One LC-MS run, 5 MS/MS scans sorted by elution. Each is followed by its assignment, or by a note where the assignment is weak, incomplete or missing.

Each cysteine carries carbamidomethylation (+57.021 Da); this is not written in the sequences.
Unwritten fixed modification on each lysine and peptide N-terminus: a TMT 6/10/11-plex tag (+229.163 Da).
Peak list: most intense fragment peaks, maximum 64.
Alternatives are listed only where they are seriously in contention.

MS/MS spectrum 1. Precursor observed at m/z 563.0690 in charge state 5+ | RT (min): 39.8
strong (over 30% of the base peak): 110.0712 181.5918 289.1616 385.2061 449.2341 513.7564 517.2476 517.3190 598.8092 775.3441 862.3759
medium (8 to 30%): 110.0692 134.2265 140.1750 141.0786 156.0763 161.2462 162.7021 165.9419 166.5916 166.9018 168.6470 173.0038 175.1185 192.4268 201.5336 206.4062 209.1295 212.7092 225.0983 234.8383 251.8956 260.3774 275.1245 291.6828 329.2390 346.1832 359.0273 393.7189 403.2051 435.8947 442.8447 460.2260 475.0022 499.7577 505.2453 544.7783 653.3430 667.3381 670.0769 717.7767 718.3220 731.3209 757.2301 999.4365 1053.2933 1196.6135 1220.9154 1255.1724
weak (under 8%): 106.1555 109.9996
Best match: VSTHDQELGHLNN[+0.9840]HHSGGGSGGGGGGR
Estimated confidence: 0.45
Also possible: VSTHDQELGHLN[+0.9840]NHHSGGGSGGGGGGR (prob. 0.40)
Peak assignments, taking the likeliest candidate:
y1 175.1185
y3 289.1616
y4 346.1832
y5 403.2051
y6 460.2260
y7 517.2476
y10 718.3220
y11 775.3441
y12 862.3759
y13 999.4365
b1 329.2390
b3 517.3190
b5^2 385.2061
b6^2 449.2341
b7^2 513.7564
b9 1196.6135
b9^2 598.8092
b10^2 667.3381
y17-17^2 731.3209
b7-17^2 505.2453
internal-HS 225.0983
internal-HH 275.1245
imm(H) 110.0712

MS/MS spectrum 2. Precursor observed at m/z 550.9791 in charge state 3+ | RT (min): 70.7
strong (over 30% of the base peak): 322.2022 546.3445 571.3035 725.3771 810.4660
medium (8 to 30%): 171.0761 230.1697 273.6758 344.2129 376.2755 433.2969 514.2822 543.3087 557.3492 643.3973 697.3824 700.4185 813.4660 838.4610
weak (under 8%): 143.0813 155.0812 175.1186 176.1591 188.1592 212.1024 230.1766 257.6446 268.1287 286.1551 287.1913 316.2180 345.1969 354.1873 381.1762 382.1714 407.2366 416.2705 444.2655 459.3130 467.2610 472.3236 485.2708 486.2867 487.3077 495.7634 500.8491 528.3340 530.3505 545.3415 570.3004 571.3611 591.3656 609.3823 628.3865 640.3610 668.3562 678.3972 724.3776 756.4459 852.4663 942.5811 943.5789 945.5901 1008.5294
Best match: GGP[+15.9949]GGPGLP[+15.9949]GPP[+15.9949]GK
Estimated confidence: 0.75
Peak assignments:
y1 376.2755
y2 433.2969
y3 546.3445
y3^2 273.6758
y4 643.3973
y4^2 322.2022
y5 700.4185
y6 813.4660
y6^2 407.2366
b1 287.1913
b2 344.2129
b4 514.2822
b5 571.3035
b6 668.3562
b7 725.3771
b8 838.4610
b10 1008.5294
y2-17 416.2705
y3-18 528.3340
a2 316.2180
a4 486.2867
a5 543.3087
a6 640.3610
a7 697.3824
a8 810.4660
internal-GP[+15.9949]-28 143.0813
internal-GP 155.0812
internal-GP[+15.9949] 171.0761
internal-GGP 212.1024
internal-P[+15.9949]GP 268.1287
internal-P[+15.9949]GPP[+15.9949] 381.1762
internal-P[+15.9949]GGPG 382.1714
whole tag 230.1697

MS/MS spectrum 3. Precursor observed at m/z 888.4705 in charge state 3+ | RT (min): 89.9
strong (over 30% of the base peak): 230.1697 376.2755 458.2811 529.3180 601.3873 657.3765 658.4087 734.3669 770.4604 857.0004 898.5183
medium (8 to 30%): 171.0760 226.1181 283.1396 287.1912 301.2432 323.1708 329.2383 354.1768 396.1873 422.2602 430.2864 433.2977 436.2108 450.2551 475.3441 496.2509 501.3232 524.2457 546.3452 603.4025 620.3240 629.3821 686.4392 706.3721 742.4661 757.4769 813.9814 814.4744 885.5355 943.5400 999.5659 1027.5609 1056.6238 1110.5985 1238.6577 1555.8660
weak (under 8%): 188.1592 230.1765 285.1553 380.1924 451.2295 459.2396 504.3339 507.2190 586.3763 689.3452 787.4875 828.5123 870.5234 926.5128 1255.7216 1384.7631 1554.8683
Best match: GYP[+15.9949]GNP[+15.9949]GPAGAAGAPGPQGAVGPAGK
Estimated confidence: 0.20
Also possible: GYP[+15.9949]GNPGPAGAAGAP[+15.9949]GPQGAVGPAGK (prob. 0.15)
Peak assignments, taking the likeliest candidate:
y1 376.2755
y2 433.2977
y3 504.3339
y4 601.3873
y5 658.4087
y6 757.4769
y7 828.5123
y8 885.5355
b1 287.1912
b2 450.2551
b4 620.3240
b5 734.3669
a2 422.2602
a5 706.3721
internal-GPA 226.1181
internal-GPQ 283.1396
internal-GAVG 285.1553
internal-APGP 323.1708
internal-PQGA 354.1768
internal-PGPQ 380.1924
internal-P[+15.9949]GPAG 396.1873
whole tag 230.1697

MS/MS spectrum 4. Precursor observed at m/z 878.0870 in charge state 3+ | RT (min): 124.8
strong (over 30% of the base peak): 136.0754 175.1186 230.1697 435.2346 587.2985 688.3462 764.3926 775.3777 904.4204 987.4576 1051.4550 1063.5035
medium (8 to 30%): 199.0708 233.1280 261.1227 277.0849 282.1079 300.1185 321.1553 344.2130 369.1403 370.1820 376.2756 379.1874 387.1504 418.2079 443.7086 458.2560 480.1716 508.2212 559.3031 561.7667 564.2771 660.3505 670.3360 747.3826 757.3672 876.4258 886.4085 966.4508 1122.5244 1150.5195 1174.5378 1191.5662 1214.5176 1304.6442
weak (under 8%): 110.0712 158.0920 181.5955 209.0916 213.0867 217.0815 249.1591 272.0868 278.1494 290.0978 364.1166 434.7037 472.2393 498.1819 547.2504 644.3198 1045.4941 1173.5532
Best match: NGGETSEM[+15.9949]YLIQPSDSIEPYR with an M+1 precursor
Estimated confidence: 0.99
Bonds covered: 16 of 20
Peak assignments:
y1 175.1186
y3 435.2346
y4 564.2771
y6 764.3926
y8 966.4508
y9 1063.5035
y10 1191.5662
y11 1304.6442
b1 344.2130
b3 458.2560
b4 587.2985
b5 688.3462
b6 775.3777
b7 904.4204
b8 1051.4550
b9 1214.5176
y1-17 158.0920
y2-17 321.1553
y3-17 418.2079
y4-17 547.2504
y9-18 1045.4941
y10-18 1173.5532
y10-17 1174.5378
y11-17^2 644.3198
b5-18 670.3360
b6-18 757.3672
b7-18 886.4085
b8-64 987.4576
b9-64 1150.5195
a4 559.3031
a5 660.3505
a6 747.3826
a7 876.4258
internal-SE-18 199.0708
internal-SE 217.0815
internal-PY-28 233.1280
internal-PY 261.1227
internal-SDS-18 272.0868
internal-EM[+15.9949] 277.0849
internal-PSD-18 282.1079
internal-SDS 290.0978
internal-PSD 300.1185
internal-SEM[+15.9949] 364.1166
internal-PSDS 387.1504
imm(Y) 136.0754
whole tag 230.1697

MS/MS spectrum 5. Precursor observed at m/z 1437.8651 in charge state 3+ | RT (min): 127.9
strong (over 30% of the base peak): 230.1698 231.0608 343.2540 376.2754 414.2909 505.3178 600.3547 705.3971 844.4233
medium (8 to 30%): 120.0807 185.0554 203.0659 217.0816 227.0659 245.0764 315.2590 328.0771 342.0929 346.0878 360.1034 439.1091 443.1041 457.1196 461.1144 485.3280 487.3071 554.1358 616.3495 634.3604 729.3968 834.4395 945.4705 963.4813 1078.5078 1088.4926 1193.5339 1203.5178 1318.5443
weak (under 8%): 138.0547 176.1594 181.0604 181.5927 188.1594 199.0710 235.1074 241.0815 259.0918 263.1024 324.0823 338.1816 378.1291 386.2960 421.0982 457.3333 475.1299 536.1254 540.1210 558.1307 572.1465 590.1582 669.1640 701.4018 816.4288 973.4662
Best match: LAADEDEDDDEDEDDDDEDDDDDDFDDEEAEEK with an M+1 precursor
Estimated confidence: 0.99
Bonds covered: 18 of 32
Peak assignments:
y1 376.2754
y2 505.3178
y3 634.3604
y4 705.3971
y5 834.4395
y6 963.4813
y7 1078.5078
y8 1193.5339
b1 343.2540
b2 414.2909
b3 485.3280
b4 600.3547
b5 729.3968
b6 844.4233
b7 973.4662
b8 1088.4926
b9 1203.5178
b10 1318.5443
y2-18 487.3071
y3-18 616.3495
y5-18 816.4288
y6-18 945.4705
a1 315.2590
a2 386.2960
a3 457.3333
a5 701.4018
internal-DD-28 203.0659
internal-DE-28 217.0816
internal-DE-18 227.0659
internal-DD 231.0608
internal-DF-28 235.1074
internal-EE-18 241.0815
internal-DE 245.0764
internal-EE 259.0918
internal-DF 263.1024
internal-DED-18 342.0929
internal-DDD 346.0878
internal-DED 360.1034
internal-DDF 378.1291
internal-DDDD 461.1144
internal-DEDD 475.1299
imm(F) 120.0807
whole tag 230.1698

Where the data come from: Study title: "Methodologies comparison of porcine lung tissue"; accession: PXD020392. Taxon: Sus scrofa domesticus. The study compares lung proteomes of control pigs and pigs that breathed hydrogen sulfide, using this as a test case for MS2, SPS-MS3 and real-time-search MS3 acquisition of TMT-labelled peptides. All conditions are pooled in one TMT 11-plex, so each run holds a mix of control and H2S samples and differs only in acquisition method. Recorded for this sample: material: lung tissue; tmt mix: control and hydrogen sulfide inhalation lung samples; fraction: fraction 4. Digest: trypsin. Spectra were acquired by HCD fragmentation; the instrument was Orbitrap Fusion Lumos.